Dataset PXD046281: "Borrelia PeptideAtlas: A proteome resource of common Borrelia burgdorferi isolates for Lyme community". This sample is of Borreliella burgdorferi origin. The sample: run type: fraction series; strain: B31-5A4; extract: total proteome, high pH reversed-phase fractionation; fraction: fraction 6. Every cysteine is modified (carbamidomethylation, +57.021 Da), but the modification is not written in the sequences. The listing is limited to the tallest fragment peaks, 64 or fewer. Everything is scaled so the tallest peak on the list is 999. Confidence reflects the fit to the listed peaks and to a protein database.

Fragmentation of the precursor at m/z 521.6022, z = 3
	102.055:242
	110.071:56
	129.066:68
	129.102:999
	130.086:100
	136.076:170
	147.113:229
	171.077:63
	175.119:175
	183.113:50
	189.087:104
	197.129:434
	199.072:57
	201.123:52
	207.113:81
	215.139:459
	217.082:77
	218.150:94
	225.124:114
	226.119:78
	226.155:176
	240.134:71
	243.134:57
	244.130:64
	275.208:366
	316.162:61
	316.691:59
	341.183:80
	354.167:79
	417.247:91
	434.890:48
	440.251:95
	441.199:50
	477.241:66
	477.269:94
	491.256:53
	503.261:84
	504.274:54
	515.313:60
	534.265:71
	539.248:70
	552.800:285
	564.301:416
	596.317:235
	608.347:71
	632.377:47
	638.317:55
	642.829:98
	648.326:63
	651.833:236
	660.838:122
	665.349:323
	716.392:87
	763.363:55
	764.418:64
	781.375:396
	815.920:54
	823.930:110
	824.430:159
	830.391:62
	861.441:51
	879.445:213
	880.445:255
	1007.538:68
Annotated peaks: 147.113 y1 +K | 275.208 y2 +K | 477.269 y4 +SN[+0.9840] | 564.301 y5 +S | 665.349 y6 +T | 764.418 y7 +V | 879.445 y8 +D | 1007.538 y9 +K | 504.274 y9 2+ | 552.800 y10 2+ +P | 596.317 y11 2+ +S | 660.838 y12 2+ +E | 243.134 b2 +EI | 129.102 y1-H2O | 130.086 y1-NH3 | 648.326 y6-NH3 | 861.441 y8-H2O | 651.833 y12-H2O 2+ | 225.124 b2-H2O | 354.167 b3-H2O | 441.199 b4-H2O | 781.375 b7-H2O | 880.445 b8-H2O | 102.055 a1 | 215.139 a2 | 171.077 int TS-H2O | 183.113 int VT-H2O | 189.087 int TS | 199.072 int ES-H2O | 201.123 int VT | 217.082 int ES | 226.155 int PK | 244.130 int KD | 341.183 int PKD | 440.251 int PKDV
Interpretation: EIESPKDVTSSN[+0.9840]KK
Match confidence: 99%
Modified residues: deamidation on N12
Monoisotopic mass: 1561.7835 Da
Matched intensity: 70%
Precursor neutral mass: 1561.785 Da
Order taken from the database: E1-I2, S11-N12